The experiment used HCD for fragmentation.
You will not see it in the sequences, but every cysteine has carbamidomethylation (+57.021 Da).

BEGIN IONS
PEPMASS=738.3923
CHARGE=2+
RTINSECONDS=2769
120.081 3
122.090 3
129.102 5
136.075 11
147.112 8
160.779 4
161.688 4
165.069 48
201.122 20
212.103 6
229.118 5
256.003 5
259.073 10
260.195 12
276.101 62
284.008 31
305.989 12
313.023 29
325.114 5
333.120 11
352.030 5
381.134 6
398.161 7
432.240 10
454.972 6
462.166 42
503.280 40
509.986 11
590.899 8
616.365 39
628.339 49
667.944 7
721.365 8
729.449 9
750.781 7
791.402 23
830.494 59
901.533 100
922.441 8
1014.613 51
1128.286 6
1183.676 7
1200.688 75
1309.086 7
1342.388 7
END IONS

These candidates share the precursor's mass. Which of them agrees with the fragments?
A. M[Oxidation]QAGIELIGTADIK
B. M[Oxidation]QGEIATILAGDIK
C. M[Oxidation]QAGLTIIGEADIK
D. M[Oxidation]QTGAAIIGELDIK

Select B (M[Oxidation]QGEIATILAGDIK). Matches (b and y ions) = 5 for A, 13 for B, 4 for C and 4 for D.

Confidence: 99%
Labelled peaks: 129.102 y1-H2O; 147.112 y1; 201.122 int(DI-CO); 212.103 b2-CH4SO; 229.118 int(DI); 259.073 b2-NH3; 260.195 y2; 276.101 b2; 333.120 b3; 432.240 y4; 462.166 b4; 503.280 y5; 616.365 y6; 729.449 y7; 830.494 y8; 901.533 y9; 1014.613 y10; 1200.688 y12